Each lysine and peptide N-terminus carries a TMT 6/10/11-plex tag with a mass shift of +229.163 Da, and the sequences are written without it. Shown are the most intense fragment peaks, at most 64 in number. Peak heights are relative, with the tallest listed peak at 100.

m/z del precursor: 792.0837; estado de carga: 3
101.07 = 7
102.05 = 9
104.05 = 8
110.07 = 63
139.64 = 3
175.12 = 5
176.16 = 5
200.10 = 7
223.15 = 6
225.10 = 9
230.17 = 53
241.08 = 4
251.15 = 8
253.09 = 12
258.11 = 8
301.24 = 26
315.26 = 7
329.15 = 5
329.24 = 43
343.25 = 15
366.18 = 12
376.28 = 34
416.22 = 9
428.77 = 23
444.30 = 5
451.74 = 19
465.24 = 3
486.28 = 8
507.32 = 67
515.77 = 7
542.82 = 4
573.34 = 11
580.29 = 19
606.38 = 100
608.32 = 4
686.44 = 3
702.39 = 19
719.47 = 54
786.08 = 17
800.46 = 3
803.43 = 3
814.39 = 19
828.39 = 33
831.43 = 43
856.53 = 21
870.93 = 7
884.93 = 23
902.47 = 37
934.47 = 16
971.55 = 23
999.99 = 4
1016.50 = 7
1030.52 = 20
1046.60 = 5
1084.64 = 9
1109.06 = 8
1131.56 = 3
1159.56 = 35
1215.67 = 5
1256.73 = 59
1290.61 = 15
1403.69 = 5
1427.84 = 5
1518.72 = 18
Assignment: ITEEEAQEMIDHLVMK
Reliability: high
Calculated mass: 2373.2326 Da | Precursor mass error: -1.4 ppm | Explained intensity: 78% | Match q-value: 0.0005 | Measured neutral mass: 2373.229 Da
Fragment ions: {"101.07": "imm Q", "102.05": "imm E", "104.05": "imm M", "110.07": "imm H", "200.10": "internal-AQ", "223.15": "internal-HL-28", "225.10": "internal-DH-28", "230.17": "whole tag", "251.15": "internal-HL", "253.09": "internal-DH", "258.11": "internal-QE", "315.26": "a1", "329.15": "internal-EAQ", "343.25": "b1", "366.18": "internal-IDH", "376.28": "y1", "428.77": "y5^2", "444.30": "b2", "465.24": "internal-DHLV", "486.28": "y6^2", "507.32": "y2", "542.82": "y7^2", "573.34": "b3", "606.38": "y3", "702.39": "b4", "719.47": "y4", "786.08": "precursor-18^3", "803.43": "a5", "828.39": "b12^2", "831.43": "b5", "856.53": "y5", "884.93": "b13^2", "902.47": "b6", "934.47": "b14^2", "971.55": "y6", "999.99": "b15^2", "1016.50": "y15^2", "1030.52": "b7", "1084.64": "y7", "1131.56": "a8", "1159.56": "b8", "1215.67": "y8", "1290.61": "b9", "1403.69": "b10", "1518.72": "b11"}

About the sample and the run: The digesting enzyme was trypsin. These are HCD spectra.